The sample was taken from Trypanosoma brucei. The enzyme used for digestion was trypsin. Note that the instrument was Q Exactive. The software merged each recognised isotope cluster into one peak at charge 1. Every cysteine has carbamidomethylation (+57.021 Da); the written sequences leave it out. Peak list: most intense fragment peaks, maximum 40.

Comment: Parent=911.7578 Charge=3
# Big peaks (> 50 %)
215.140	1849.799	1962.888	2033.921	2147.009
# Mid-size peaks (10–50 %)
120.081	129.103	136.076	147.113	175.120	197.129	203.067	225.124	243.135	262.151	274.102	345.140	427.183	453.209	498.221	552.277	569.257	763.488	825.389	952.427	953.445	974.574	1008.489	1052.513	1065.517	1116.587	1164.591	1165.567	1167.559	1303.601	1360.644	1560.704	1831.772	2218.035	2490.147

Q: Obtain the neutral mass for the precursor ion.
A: From (m/z − 1.00728) × 3 we get 2732.252 Da.

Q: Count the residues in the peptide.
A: Residue count: 24.

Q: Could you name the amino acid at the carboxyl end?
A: Arginine, written R.

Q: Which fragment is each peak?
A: {"175.120": "y1", "453.209": "y3", "552.277": "y4", "825.389": "y6", "953.445": "y7", "1052.513": "y8", "1303.601": "y10", "1360.644": "y11", "1560.704": "y13", "1849.799": "y15", "1962.888": "y16", "2033.921": "y17", "2147.009": "y18", "2218.035": "y19", "243.135": "b2", "1831.772": "y15-18", "225.124": "b2-18", "427.183": "b4-18", "498.221": "b5-18", "569.257": "b6-18", "215.140": "a2", "203.067": "int(SD)", "274.102": "int(SDA)", "345.140": "int(SDAA)", "136.076": "immonium Y"}

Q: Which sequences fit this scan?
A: ELSDAALAICEAEGHNVQCLVYDR 0.99

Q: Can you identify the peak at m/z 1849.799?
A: The annotation at m/z 1849.799 is y15, which stands for the last 15 residues (CEAEGHNVQCLVYDR), charge 1+.

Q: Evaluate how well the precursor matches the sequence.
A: Computed m/z 911.7584, giving -0.7 ppm error.

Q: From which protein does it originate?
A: Acetyl-coenzyme A synthetase (Tb08.26A17.430, Q57XD7), residues 216 to 239.

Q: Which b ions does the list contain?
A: b2.